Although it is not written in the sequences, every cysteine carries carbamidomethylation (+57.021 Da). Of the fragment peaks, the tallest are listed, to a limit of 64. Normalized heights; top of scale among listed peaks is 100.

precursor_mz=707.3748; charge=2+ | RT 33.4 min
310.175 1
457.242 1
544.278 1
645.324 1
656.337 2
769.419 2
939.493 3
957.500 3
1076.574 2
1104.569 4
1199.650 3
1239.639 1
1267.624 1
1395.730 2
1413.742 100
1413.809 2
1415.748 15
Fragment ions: 310.18: y2, 457.24: y3, 544.28: y4, 645.32: y5, 1199.65: y10, 656.34: b6, 769.42: b7, 957.50: b9, 1104.57: b10, 1267.62: b11, 939.49: b9-H2O, 1076.57: a10, 1239.64: a11, 1413.74: precursor
Plausible peptides:
  VDREGVITSFYK, probability 99%
Modifications: none; Formula: C64H100N16O20; Precursor mass error: +3.6 ppm; Explained intensity: 87%; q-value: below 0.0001; Protein match: Methylmalonyl-CoA epimerase (mce, A0A3M7LE78); Order not fixed by the main ion series: V1-D2, R3-V6

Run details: The specimen is from Chryseobacterium nematophagum. Recorded for this sample: material: culture supernatant (secreted proteins); time: overnight culture; extract: TCA precipitation. The digestion used trypsin. What were the spectra measured on? timsTOF HT.